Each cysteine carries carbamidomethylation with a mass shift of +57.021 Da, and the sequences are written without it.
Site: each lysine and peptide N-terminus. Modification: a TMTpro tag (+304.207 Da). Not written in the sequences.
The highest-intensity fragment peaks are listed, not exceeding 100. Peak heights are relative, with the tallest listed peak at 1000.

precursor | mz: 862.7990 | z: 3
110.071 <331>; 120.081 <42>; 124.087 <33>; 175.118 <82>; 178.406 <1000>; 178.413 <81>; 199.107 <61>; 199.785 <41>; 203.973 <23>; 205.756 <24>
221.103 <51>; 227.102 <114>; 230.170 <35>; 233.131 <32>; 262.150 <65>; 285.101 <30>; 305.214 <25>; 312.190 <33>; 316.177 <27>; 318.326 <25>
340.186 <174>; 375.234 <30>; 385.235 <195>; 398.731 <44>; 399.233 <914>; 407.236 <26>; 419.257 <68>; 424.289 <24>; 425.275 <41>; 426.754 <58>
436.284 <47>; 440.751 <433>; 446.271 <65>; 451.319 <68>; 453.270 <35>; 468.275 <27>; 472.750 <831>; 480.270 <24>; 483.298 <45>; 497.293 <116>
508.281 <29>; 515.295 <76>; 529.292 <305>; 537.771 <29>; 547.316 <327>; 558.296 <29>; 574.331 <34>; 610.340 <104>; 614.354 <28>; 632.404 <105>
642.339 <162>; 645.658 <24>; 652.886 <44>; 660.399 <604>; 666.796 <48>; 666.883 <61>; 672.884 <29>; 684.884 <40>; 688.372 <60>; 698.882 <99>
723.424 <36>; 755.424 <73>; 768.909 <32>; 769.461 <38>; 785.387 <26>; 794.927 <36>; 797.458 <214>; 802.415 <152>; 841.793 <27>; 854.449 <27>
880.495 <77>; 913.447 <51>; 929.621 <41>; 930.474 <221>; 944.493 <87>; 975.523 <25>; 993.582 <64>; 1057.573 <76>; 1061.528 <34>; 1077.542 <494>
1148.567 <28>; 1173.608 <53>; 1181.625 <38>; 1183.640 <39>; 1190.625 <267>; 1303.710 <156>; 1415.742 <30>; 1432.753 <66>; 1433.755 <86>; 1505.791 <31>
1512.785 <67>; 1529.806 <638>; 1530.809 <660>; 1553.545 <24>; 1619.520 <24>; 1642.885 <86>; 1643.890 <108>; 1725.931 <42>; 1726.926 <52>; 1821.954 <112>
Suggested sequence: NQLHM[+15.9949]LPELLFQNNQALSR
Confidence in the match: 99%
Modified residues: oxidation on M5
Formula: C107[13C]7H185N31[15N]2O33S
Monoisotopic mass: 2585.3709 Da
Precursor error: +1.7 ppm
Share of listed intensity explained: 70%
Backbone bonds with an ion: 18 of 18
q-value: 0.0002
From protein: Slit homolog 1 protein (SLIT1, O75093)
Location: 119-137
Organism: Homo sapiens
Order not fixed by the main ion series: none
Identified fragments: immonium H (110.071), immonium F (120.081), y1 (175.118), int(PE-CO) (199.107), int(PE) (227.102), y2 (262.150), int(HM[+15.9949]) (285.101), whole tag (305.214), int(LPE) (340.186), y3 (375.234), b4²⁺ (399.233), b1 (419.257), y4 (446.271), int(LPEL) (453.270), b5²⁺ (472.750), b6²⁺ (529.292), b2 (547.316), y5 (574.331), a3 (632.404), b8²⁺ (642.339), b3 (660.399), y6 (688.372), b9²⁺ (698.882), b10²⁺ (755.424), a4 (769.461), y7-NH3 (785.387), b4 (797.458), y7 (802.415), b5-CH4SO (880.495), y8-NH3 (913.447), y8 (930.474), b5 (944.493), b6-CH4SO (993.582), b6 (1057.573), y9 (1077.542), y10-NH3 (1173.608), y10 (1190.625), y11 (1303.710), y12 (1432.753), y12 M+1 (1433.755), y13-NH3 (1512.785), y13 (1529.806), y13 M+1 (1530.809), y14 (1642.885), y14 M+1 (1643.890), y15-CH4SO (1725.931), y15-CH4SO M+1 (1726.926)

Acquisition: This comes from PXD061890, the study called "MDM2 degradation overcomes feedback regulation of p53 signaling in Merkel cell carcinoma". Species of origin: Homo sapiens. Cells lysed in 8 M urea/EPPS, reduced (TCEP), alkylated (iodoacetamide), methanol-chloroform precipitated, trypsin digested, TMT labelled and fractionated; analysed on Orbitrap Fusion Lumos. The proteins underwent trypsin digestion. Acquisition: HCD on Orbitrap Fusion Lumos.